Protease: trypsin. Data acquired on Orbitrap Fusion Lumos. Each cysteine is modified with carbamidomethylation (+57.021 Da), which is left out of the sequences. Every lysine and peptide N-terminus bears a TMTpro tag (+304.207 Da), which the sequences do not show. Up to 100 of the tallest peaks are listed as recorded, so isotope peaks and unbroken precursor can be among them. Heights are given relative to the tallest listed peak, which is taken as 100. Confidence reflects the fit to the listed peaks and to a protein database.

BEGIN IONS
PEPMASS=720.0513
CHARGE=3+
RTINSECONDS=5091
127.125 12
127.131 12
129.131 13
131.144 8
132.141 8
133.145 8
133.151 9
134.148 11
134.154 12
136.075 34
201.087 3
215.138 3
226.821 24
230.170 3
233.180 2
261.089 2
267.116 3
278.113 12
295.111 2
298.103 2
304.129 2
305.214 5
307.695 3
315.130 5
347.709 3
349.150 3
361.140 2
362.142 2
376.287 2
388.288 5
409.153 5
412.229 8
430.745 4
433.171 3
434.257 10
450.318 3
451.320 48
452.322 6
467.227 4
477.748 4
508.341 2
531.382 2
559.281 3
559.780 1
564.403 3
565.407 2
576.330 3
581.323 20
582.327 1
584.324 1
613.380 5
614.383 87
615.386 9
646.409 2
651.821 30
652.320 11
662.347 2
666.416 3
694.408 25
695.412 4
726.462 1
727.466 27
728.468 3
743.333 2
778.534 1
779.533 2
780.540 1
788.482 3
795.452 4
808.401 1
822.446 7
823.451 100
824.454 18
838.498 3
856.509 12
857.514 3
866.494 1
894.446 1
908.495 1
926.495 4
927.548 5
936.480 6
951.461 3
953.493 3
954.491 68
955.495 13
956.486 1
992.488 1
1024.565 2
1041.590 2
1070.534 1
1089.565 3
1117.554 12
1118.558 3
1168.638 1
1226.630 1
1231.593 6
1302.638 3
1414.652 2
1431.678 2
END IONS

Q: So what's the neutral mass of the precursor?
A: From (m/z − 1.00728) × 3 we get 2157.132 Da.

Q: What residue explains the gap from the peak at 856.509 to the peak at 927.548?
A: A gap of 71.039 fits alanine (A), residue mass 71.037.

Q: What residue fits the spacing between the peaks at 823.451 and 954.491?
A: The separation is 131.040, consistent with methionine (M) at residue mass 131.040.

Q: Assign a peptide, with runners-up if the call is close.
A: EFLEMYNAEIYK (99%)

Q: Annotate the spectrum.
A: tag reporter (127.125), tag reporter (127.131), tag reporter (129.131), tag reporter (131.144), tag reporter (132.141), tag reporter (133.145), tag reporter (133.151), tag reporter (134.148), tag reporter (134.154), imm(Y) (136.075), AE internal (201.087), EM internal (261.089), MY-28 internal (267.116), YN internal (278.113), MY internal (295.111), whole tag (305.214), y2^2 (307.695), NAE internal (315.130), YNA internal (349.150), MYN internal (409.153), b1 (434.257), y1 (451.320), y1 iso1 (452.322), b2 (581.323), b2 iso1 (582.327), y2 (614.383), y2 iso1 (615.386), a3 (666.416), b3 (694.408), b3 iso1 (695.412), y3 (727.466), y3 iso1 (728.468), a4 (795.452), b4 (823.451), b4 iso1 (824.454), y4-18 (838.498), y4 (856.509), y4 iso1 (857.514), a5 (926.495), y5 (927.548), b5-18 (936.480), b5 (954.491), b5 iso1 (955.495), y6-17 (1024.565), y6 (1041.590), a6 (1089.565), b6 (1117.554), b6 iso1 (1118.558), b7 (1231.593), b8 (1302.638), b9-17 (1414.652), b9 (1431.678)

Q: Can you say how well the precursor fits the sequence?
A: The calculated m/z comes out at 720.0511, for an error of +0.3 ppm.